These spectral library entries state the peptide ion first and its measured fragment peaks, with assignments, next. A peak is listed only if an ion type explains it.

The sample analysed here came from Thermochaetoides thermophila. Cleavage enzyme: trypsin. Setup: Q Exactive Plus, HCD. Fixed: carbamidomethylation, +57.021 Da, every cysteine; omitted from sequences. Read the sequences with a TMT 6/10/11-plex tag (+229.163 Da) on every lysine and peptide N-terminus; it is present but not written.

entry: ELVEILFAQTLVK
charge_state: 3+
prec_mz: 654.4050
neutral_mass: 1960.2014
productMz: [101.071, 102.055, 120.080, 230.170, 376.275, 475.343, 571.363, 588.427, 689.474, 700.406, 800.511, 813.489, 817.532, 870.561, 871.549, 888.569, 926.574, 1073.641, 1144.680]
intensity: [7, 7, 50, 20, 74, 80, 11, 48, 43, 77, 7, 80, 17, 8, 6, 10, 100, 19, 15]
assignment: ["Imm-Q", "Imm-E", "Imm-F", "whole tag", "y1", "y2", "b3", "y3", "y4", "b4", "y5-NH3", "b5", "y5", "y6-H2O", "y6-NH3", "y6", "b6", "b7", "b8"]
Confidence in the match: 99%

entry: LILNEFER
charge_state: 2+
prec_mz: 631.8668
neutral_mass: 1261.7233
productMz: [102.055, 120.080, 158.092, 175.119, 230.170, 287.135, 315.259, 343.253, 434.204, 451.229, 456.337, 569.421, 622.864, 683.464, 694.314, 784.513, 807.397, 812.508, 920.481, 959.575, 1088.617]
intensity: [10, 49, 10, 100, 96, 9, 25, 57, 10, 29, 42, 37, 8, 37, 17, 15, 35, 82, 59, 27, 30]
assignment: ["Imm-E", "Imm-F", "y1-NH3", "y1", "whole tag", "y2-NH3", "a1", "b1", "y3-NH3", "y3", "b2", "b3", "precursor-H2O++", "b4", "y5", "a5", "y6", "b5", "y7", "b6", "b7"]
Confidence in the match: 99%

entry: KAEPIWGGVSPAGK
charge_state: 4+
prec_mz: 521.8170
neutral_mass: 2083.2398
productMz: [141.102, 157.097, 159.091, 169.097, 185.092, 230.170, 244.129, 256.128, 301.128, 301.196, 344.712, 376.274, 394.257, 433.296, 442.782, 499.325, 504.333, 517.313, 592.364, 601.386, 620.875, 649.386, 688.419, 698.921, 733.428, 742.436, 787.508, 997.644]
intensity: [6, 5, 6, 6, 4, 7, 3, 3, 3, 35, 8, 10, 9, 42, 6, 34, 40, 3, 16, 50, 24, 100, 12, 21, 8, 18, 5, 6]
assignment: ["internal-PA-CO", "internal-GV", "Imm-W", "internal-PA", "internal-SP", "whole tag", "internal-GVS", "internal-SPA", "internal-WGG", "y4++", "y5++", "y1", "b3++", "y2", "b4++", "b5++", "y3", "precursor-H2O++++", "b6++", "y4", "b7++", "b8++", "y5", "b9++", "b10-H2O++", "b10++", "b3", "b5"]
Confidence in the match: 99%